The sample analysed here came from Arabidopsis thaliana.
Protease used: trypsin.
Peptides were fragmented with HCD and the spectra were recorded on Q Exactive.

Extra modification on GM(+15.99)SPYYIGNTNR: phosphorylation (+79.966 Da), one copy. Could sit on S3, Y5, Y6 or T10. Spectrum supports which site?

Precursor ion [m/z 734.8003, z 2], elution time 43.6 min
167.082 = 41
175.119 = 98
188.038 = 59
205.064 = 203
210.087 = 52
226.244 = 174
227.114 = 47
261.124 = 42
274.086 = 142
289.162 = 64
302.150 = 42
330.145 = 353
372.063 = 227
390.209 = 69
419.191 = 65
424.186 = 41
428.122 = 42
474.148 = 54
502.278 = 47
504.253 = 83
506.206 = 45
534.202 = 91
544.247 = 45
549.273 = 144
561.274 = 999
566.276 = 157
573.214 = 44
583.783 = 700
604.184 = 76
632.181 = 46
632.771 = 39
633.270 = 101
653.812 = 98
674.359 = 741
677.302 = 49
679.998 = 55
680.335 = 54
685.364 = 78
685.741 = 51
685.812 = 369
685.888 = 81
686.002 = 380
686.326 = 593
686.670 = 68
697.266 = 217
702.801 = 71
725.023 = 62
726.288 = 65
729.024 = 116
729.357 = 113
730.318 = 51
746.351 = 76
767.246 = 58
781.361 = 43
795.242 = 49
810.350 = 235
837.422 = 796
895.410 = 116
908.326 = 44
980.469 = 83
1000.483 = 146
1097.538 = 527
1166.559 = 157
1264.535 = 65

S3 carries the modification: GM(+15.99)S(+79.97)PYYIGNTNR. Localization to S3 is in line with b3 at 372.063, y8 at 1000.483 and y9 at 1097.538; localization to Y5 is not. S3, not Y6, is consistent with b3 at 372.063, y7 at 837.422 and y9 at 1097.538. Ion(s) y5 at 561.274, y6 at 674.359 and y7 at 837.422: match for S3, no match for T10.

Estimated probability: 0.99
What each peak is: y1 at 175.119 | b2 at 205.064 | int(PY) at 261.124 | b3-H3PO4 at 274.086 | y2 at 289.162 | b3 at 372.063 | y3 at 390.209 | int(PYY) at 424.186 | int(S(+79.97)PY) at 428.122 | y4 at 504.253 | b5-H3PO4 at 534.202 | y5-NH3 at 544.247 | y9^2+ at 549.273 | y5 at 561.274 | y10-H3PO4^2+ at 583.783 | a5 at 604.184 | b5 at 632.181 | y10^2+ at 632.771 | y6 at 674.359 | precursor-H3PO4^2+ at 685.812 | b6-H3PO4 at 697.266 | precursor-CH4SO^2+ at 702.801 | precursor-NH3^2+ at 726.288 | a6 at 767.246 | b6 at 795.242 | b7-H3PO4 at 810.350 | y7 at 837.422 | b7 at 908.326 | y8 at 1000.483 | y9 at 1097.538 | y10-H3PO4 at 1166.559 | y10 at 1264.535